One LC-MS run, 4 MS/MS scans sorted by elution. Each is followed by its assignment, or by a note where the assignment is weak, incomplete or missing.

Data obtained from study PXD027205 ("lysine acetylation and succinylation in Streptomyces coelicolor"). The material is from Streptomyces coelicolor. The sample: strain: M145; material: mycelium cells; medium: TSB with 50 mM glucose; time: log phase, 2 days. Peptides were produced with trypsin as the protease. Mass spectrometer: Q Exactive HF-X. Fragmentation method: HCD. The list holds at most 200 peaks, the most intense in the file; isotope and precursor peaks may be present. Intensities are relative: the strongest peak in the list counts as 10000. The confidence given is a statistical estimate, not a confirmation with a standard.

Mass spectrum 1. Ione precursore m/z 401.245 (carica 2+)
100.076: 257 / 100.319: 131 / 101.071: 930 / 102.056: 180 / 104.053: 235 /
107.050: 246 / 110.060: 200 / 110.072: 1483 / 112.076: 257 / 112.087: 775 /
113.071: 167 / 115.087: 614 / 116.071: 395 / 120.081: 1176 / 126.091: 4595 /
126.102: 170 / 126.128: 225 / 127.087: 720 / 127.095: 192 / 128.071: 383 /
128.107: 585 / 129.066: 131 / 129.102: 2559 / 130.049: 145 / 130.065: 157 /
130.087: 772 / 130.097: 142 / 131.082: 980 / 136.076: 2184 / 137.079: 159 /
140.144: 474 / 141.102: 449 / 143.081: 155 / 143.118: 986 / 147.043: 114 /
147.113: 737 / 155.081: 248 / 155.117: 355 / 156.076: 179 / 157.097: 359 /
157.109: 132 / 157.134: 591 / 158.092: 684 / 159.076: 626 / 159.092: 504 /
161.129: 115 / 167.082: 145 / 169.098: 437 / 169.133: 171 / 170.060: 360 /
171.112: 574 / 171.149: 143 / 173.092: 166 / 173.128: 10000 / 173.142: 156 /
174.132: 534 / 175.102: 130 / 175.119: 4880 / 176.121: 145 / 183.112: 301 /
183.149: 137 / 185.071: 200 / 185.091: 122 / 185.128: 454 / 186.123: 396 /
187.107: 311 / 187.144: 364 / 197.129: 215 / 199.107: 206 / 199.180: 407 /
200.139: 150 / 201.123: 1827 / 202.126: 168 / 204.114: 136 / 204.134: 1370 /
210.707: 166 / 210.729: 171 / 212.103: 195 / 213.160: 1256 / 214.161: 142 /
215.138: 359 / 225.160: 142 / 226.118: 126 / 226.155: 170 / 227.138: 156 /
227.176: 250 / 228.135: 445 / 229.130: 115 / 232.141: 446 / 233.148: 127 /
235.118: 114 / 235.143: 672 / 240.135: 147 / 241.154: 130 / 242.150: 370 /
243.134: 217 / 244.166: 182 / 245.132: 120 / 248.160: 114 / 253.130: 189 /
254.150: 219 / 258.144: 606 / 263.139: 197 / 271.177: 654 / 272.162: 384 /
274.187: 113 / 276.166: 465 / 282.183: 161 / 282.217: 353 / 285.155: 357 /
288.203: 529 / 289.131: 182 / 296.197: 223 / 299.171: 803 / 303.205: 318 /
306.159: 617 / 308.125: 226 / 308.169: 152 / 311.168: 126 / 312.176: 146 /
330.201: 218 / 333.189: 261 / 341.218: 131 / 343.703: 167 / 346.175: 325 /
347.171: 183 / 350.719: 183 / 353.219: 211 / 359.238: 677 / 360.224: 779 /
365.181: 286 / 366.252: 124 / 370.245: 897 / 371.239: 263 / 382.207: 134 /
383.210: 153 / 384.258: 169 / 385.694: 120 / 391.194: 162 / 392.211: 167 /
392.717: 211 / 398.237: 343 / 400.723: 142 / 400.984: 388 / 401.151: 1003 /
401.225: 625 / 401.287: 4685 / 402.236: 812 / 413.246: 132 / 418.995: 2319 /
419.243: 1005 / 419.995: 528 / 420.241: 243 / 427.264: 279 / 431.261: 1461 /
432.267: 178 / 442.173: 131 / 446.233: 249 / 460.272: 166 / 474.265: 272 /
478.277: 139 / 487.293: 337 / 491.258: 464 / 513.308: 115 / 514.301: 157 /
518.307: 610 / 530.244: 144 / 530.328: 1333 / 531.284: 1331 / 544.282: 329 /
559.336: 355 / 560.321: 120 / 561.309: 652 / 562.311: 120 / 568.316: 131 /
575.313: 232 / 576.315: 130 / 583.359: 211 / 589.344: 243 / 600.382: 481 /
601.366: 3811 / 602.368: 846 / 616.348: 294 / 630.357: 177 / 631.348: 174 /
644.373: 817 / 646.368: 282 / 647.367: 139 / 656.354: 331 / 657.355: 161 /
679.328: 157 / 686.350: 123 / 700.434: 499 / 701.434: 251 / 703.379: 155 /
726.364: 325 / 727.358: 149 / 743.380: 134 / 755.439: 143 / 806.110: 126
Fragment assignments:
  147.113 y1
  204.134 y2
  303.205 y3
  360.224 y4
  431.261 y5
  601.366 y7
  700.434 y8
  350.719 y8++
  201.123 b2
  258.144 b3
  129.102 y1-H2O
  130.087 y1-NH3
  186.123 y2-H2O
  187.107 y2-NH3
  183.112 b2-H2O
  240.135 b3-H2O
  353.219 b4-H2O
  173.128 a2
  228.135 internal AGV
  242.150 internal GIA
  285.155 internal AGVG
  299.171 internal GIAG
  341.218 internal VGIA
  174.132 a2 isotope
  202.126 b2 isotope
  432.267 y5 isotope
  602.368 y7 isotope
  701.434 y8 isotope
ID: TVGIAGVGK
Assignment confidence: confident
Matched intensity: 29%
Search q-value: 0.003
Source protein: Valine dehydrogenase (vdh, Q06539)
Organism: Streptomyces coelicolor
Measured neutral mass: 800.475 Da

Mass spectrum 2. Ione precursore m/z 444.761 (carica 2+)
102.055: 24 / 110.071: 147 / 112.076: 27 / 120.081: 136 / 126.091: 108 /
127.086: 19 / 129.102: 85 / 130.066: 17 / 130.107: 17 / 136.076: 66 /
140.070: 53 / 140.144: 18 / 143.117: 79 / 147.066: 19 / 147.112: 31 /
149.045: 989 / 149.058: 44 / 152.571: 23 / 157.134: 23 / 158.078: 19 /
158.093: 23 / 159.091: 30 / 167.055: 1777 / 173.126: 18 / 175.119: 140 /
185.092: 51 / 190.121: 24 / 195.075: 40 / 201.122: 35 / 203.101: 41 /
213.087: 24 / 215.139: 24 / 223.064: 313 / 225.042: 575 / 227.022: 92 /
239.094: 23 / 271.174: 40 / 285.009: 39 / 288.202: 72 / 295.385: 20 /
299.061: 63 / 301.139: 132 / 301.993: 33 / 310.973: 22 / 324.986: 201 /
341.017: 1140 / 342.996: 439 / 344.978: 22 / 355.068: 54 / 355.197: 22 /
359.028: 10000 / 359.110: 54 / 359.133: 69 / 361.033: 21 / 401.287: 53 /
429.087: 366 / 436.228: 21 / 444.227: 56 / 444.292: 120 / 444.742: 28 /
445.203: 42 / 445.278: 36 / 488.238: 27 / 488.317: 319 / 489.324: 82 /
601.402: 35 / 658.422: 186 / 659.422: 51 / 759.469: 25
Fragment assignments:
  175.119 y1
  288.202 y2
  401.287 y3
  488.317 y4
  601.402 y5
  658.422 y6
  759.469 y7
  488.238 b5
  158.093 y1-NH3
  271.174 y2-NH3
  213.087 b2-H2O
  102.055 a1
  203.101 a2
  489.324 y4 isotope
  659.422 y6 isotope
ID: ETGLSIIR
Assignment confidence: leaning
Measured neutral mass: 887.507 Da

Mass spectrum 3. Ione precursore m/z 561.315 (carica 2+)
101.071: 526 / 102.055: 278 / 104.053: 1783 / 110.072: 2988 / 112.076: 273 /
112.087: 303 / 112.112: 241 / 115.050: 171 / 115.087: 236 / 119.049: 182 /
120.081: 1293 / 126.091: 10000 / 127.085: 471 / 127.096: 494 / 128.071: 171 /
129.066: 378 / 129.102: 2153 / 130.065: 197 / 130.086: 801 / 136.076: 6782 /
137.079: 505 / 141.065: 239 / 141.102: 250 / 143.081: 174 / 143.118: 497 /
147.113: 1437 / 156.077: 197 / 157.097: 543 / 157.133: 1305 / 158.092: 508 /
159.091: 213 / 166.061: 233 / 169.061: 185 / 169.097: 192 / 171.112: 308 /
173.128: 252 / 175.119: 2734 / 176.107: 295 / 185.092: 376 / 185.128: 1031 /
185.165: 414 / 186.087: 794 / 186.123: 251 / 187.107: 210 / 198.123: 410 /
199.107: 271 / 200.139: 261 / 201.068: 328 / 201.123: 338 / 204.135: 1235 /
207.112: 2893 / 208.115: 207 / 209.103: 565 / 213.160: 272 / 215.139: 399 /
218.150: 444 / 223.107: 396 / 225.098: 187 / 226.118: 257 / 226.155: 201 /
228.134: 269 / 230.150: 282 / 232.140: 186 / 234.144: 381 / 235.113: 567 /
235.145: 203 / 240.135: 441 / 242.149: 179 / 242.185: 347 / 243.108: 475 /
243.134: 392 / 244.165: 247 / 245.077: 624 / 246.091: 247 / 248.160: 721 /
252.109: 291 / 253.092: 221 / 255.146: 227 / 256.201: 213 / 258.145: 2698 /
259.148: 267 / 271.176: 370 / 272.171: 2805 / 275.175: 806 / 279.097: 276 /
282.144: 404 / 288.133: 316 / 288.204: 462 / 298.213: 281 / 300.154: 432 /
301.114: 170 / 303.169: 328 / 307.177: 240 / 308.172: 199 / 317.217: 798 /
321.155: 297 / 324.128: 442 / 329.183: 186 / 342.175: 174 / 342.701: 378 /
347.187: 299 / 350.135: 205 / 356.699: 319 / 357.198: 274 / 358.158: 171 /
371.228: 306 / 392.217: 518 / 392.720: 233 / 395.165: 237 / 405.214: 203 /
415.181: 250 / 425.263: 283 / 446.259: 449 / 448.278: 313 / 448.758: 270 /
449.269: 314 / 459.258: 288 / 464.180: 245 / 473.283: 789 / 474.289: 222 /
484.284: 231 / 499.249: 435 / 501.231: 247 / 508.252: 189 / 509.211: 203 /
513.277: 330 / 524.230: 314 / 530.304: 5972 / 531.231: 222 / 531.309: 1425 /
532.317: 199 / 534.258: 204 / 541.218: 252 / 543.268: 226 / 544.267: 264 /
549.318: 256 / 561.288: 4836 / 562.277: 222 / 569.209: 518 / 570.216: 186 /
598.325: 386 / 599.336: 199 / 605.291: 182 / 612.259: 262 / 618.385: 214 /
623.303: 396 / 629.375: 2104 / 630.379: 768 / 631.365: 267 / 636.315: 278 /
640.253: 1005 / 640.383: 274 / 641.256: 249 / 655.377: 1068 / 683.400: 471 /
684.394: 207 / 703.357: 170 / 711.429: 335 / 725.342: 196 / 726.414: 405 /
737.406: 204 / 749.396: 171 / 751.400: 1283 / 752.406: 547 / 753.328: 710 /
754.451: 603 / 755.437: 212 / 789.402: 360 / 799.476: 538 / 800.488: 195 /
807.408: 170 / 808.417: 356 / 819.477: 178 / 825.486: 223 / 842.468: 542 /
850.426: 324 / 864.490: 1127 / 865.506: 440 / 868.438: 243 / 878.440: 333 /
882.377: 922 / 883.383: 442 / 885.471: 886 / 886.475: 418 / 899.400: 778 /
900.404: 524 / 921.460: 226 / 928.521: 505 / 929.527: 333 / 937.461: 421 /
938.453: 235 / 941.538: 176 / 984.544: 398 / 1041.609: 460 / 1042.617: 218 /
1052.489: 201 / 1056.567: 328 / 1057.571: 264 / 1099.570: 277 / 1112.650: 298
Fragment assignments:
  147.113 y1
  218.150 y2
  347.187 y3
  446.259 y4
  751.400 y7
  864.490 y8
  258.145 b2
  371.228 b3
  129.102 y1-H2O
  130.086 y1-NH3
  200.139 y2-H2O
  201.123 y2-NH3
  329.183 y3-H2O
  240.135 b2-H2O
  230.150 a2
  102.055 E immonium
  120.081 F immonium
  126.091 K(ac)-NH3 immonium
  143.118 K(ac) immonium
  127.096 K(ac)-NH3 immonium isotope
  259.148 b2 isotope
  752.406 y7 isotope
ID: SK[+42.0106]IGTFVEAK
Assignment confidence: leaning
Measured neutral mass: 1120.615 Da

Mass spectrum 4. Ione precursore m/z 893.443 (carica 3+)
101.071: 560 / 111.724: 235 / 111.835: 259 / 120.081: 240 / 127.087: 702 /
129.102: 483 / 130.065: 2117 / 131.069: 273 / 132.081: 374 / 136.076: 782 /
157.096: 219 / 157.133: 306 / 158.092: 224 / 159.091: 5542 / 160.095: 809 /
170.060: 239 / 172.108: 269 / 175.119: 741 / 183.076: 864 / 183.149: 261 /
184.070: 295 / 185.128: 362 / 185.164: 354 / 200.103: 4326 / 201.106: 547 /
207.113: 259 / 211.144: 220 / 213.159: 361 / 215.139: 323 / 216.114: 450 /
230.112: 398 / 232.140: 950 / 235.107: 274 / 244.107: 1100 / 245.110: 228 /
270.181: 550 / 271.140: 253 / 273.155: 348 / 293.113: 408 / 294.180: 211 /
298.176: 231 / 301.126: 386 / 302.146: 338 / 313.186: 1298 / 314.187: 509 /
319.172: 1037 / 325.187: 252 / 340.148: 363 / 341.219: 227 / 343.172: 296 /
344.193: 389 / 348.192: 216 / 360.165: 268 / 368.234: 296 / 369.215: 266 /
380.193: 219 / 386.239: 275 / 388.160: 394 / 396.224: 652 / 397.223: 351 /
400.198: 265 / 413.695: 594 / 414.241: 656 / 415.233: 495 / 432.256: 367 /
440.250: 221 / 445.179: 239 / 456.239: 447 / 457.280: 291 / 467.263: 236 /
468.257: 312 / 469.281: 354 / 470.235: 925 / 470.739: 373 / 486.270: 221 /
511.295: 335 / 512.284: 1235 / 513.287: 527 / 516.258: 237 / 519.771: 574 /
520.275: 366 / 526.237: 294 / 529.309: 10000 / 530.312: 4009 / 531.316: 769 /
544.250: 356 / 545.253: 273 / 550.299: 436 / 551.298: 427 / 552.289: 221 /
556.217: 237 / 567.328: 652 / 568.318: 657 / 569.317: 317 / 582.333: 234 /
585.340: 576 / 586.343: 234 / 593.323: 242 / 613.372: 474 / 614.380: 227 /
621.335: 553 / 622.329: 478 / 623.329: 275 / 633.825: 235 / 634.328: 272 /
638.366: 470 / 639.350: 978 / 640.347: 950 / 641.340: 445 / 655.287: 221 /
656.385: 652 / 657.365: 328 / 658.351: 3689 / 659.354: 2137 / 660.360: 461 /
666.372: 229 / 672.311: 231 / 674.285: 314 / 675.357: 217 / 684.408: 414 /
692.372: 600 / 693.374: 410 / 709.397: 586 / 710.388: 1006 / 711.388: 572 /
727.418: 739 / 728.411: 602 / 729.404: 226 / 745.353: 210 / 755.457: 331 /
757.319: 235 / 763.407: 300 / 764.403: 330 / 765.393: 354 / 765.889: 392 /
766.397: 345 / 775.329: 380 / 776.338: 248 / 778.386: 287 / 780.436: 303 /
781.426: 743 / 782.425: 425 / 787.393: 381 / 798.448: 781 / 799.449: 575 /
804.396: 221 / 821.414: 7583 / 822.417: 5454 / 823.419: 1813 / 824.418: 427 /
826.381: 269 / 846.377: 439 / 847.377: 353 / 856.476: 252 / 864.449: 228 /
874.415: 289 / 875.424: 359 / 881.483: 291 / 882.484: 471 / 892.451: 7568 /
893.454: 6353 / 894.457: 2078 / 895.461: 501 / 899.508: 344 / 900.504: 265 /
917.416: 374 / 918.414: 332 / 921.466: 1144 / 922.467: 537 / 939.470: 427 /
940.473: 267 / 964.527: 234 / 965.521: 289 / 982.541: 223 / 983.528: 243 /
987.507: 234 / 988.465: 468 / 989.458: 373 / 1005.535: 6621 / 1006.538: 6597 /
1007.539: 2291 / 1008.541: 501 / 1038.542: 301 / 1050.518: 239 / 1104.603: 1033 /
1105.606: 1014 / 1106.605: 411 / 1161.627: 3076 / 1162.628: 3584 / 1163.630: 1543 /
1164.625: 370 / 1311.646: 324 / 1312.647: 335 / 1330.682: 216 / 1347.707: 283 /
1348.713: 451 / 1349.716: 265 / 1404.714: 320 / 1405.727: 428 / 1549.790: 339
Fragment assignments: -
ID: unassigned
Measured neutral mass: 2677.307 Da